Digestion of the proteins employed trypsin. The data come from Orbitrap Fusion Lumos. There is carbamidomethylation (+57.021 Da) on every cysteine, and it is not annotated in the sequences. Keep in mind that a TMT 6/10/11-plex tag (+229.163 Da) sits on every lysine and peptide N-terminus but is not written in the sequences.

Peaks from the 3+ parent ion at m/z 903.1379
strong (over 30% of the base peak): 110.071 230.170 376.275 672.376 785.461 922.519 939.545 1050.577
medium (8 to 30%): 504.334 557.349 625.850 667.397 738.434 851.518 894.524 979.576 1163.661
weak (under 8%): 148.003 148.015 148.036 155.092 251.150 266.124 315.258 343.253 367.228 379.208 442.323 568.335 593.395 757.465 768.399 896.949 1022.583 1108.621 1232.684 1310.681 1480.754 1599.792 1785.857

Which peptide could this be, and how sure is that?
LVDDLHQLSM(ox)SDEGALAYQK
Posterior probability: 99%

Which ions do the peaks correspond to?
376.275 (y(1)), 504.334 (y(2)), 667.397 (y(3)), 738.434 (y(4)), 851.518 (y(5)), 979.576 (y(7)), 1108.621 (y(8)), 1310.681 (y(10)), 343.253 (b(1)), 442.323 (b(2)), 557.349 (b(3)), 672.376 (b(4)), 785.461 (b(5)), 922.519 (b(6)), 1050.577 (b(7)), 1163.661 (b(8)), 625.850 (b(9)++), 1599.792 (b(12)), 1785.857 (b(14)), 1480.754 (y(12)-CH4SO), 1232.684 (b(9)-H2O), 315.258 (a(1)), 757.465 (a(5)), 894.524 (a(6)), 1022.583 (a(7)), 251.150 (internal LH), 266.124 (internal HQ), 379.208 (internal LHQ), 110.071 (imm H), 230.170 (tag ion)